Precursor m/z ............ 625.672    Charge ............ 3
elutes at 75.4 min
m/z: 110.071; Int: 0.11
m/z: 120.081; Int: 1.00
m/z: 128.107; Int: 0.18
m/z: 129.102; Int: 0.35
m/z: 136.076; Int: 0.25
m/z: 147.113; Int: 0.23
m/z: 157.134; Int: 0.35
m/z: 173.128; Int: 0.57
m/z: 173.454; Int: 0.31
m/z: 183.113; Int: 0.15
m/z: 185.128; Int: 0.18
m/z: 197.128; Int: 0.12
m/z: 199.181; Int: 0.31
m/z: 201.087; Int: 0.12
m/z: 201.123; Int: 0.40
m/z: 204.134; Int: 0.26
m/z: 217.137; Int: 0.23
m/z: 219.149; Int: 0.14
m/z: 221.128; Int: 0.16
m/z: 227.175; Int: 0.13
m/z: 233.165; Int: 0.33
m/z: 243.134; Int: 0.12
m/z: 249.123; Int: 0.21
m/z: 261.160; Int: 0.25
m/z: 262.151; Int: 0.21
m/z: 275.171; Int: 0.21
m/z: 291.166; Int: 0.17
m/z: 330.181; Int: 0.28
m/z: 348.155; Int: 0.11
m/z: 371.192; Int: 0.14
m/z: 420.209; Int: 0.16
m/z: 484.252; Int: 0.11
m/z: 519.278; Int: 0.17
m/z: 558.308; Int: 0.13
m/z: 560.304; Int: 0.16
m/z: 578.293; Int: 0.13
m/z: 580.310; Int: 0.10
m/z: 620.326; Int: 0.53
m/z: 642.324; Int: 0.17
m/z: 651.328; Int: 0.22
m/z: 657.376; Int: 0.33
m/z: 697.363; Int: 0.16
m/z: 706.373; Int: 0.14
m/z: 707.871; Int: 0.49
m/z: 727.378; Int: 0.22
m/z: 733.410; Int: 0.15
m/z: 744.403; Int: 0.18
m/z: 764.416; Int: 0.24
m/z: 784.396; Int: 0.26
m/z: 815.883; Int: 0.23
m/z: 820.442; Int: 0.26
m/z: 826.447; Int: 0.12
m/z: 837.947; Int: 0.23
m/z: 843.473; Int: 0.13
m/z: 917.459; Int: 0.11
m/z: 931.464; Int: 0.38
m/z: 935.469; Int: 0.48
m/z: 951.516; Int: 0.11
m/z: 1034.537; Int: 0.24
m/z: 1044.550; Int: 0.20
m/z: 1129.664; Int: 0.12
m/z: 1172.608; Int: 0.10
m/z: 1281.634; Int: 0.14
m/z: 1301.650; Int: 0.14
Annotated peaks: 147.113 (y1 +K) | 204.134 (y2 +G) | 275.171 (y3 +A) | 560.304 (y6 +GEV) | 697.363 (y7 +H) | 784.396 (y8 +S) | 931.464 (y9 +F) | 1044.550 (y10 +L) | 1172.608 (y11 +Q) | 1301.650 (y12 +E) | 651.328 (y12++) | 707.871 (y13++ +L) | 764.416 (y14++ +L) | 837.947 (y15++ +F) | 201.123 (b2 +VT) | 129.102 (y1-H2O) | 578.293 (y11-NH3++) | 642.324 (y12-H2O++) | 183.113 (b2-H2O) | 330.181 (b3-H2O) | 173.128 (a2) | 199.181 (internal-LL-CO) | 221.128 (internal-TF-CO) | 227.175 (internal-LL) | 233.165 (internal-FL-CO) | 243.134 (internal-LE) | 249.123 (internal-TF) | 261.160 (internal-FL) | 371.192 (internal-LEQ) | 110.071 (immonium H) | 120.081 (immonium F)
Likeliest peptide: VTFLLEQLFSHGEVAGK
Certainty: 0.99
PTMs: none | Calculated mass: 1873.9938 Da | Matched intensity: 55% | Bond coverage: 13 of 16 | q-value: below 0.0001 | Source protein: Response regulator (SMUL_2080, A0AA86E059) | Measured neutral mass: 1873.994 Da | Residues whose order the peaks leave open: V1-T2, G12-V14
Apparently also in the isolation window: ALNNALFVVDSLTVESGK (3+), giving 185.128 (b2) | 291.166 (y3) | 420.209 (y4) | 484.252 (b5) | 519.278 (y5) | 620.326 (y6) | 733.410 (y7) | 744.403 (b7) | 820.442 (y8) | 843.473 (b8) | 935.469 (y9) | 1034.537 (y10)

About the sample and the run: Species in the dataset: Sulfurospirillum multivorans and Sulfurospirillum cavolei NBRC 109482. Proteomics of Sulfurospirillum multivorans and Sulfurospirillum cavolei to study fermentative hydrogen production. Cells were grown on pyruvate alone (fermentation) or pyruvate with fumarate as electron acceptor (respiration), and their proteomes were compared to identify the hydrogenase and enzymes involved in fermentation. Recorded for this sample: material: cells; extract: crude extract, short SDS gel cleanup. Proteins were subjected to digestion with trypsin. Recorded with HCD fragmentation (instrument: Orbitrap Fusion).